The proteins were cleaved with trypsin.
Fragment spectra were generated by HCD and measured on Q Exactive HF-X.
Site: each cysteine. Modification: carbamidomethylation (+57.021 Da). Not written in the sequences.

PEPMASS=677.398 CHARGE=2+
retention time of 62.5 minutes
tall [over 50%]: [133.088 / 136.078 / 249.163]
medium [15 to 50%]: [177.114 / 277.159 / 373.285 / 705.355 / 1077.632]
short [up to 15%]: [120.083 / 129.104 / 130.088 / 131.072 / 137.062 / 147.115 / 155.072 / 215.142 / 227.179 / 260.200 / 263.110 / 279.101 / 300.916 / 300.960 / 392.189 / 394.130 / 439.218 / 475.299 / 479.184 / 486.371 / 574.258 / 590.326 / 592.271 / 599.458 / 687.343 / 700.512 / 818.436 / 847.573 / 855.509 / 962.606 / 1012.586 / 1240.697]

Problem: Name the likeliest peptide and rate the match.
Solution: LYDDFTLIIIK
Conf.: 99%

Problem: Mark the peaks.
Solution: imm(F) = 120.083, y1-18 = 129.104, y1-17 = 130.088, imm(Y) = 136.078, y1 = 147.115, internal-TL = 215.142, internal-LI = 227.179, a2 = 249.163, y2 = 260.200, b2 = 277.159, internal-YD = 279.101, y3 = 373.285, b3 = 392.189, internal-YDD = 394.130, internal-FTLI = 475.299, internal-DDFT = 479.184, y4 = 486.371, y5 = 599.458, y6 = 700.512, y7 = 847.573, y8 = 962.606, y9 = 1077.632, y10 = 1240.697

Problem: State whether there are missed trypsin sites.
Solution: Zero.